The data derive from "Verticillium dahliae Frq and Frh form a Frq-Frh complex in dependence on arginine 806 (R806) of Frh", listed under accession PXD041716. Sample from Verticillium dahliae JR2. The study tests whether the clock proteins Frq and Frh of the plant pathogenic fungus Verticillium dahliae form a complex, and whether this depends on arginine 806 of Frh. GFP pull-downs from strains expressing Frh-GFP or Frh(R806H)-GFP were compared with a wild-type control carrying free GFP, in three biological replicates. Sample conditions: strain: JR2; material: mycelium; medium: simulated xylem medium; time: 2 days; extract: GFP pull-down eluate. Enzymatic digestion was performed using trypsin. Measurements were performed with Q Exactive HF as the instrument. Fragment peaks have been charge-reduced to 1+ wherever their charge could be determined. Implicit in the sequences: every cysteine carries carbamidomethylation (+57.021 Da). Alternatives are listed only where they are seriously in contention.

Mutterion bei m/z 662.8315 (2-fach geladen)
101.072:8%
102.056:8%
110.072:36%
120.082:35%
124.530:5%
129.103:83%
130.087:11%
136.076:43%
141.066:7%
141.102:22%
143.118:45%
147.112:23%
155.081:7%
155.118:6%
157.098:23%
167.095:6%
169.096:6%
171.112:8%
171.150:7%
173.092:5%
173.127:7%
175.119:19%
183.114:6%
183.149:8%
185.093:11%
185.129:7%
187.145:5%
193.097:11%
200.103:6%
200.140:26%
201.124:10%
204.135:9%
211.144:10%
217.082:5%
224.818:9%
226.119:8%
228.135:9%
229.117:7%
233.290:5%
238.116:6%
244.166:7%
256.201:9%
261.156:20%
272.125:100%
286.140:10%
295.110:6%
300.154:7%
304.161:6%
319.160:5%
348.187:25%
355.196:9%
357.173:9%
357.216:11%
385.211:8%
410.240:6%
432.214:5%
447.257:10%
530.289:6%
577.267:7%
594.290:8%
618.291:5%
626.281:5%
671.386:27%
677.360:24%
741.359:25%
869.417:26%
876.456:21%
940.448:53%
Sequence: VGDLAQFM(ox)VSNK, high, 99%
Modified residues: oxidation on M8 | Elemental formula: C57H93N15O19S | Calculated monoisotopic mass: 1323.6493 Da | Share of listed intensity explained: 57% | Backbone bonds with an ion: 10 of 11 | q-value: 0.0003 | Stretches of unproven order: V1-G2
Ion assignments: 147.112 y_1, 261.156 y_2, 348.187 y_3, 447.257 y_4, 594.290 y_5, 741.359 y_6, 869.417 y_7, 940.448 y_8, 157.098 b_2, 272.125 b_3, 385.211 b_4, 130.087 y_1-NH3, 530.289 y_5-CH4SO, 577.267 y_5-NH3, 677.360 y_6-CH4SO, 876.456 y_8-CH4SO, 129.103 a_2, 357.216 a_4, 185.129 int(LA), 200.103 int(AQ), 201.124 int(DL-CO), 229.117 int(DL), 286.140 int(GDL), 295.110 int(FM(ox)), 300.154 int(DLA), 357.173 int(GDLA), 101.072 imm. Q, 120.082 imm. F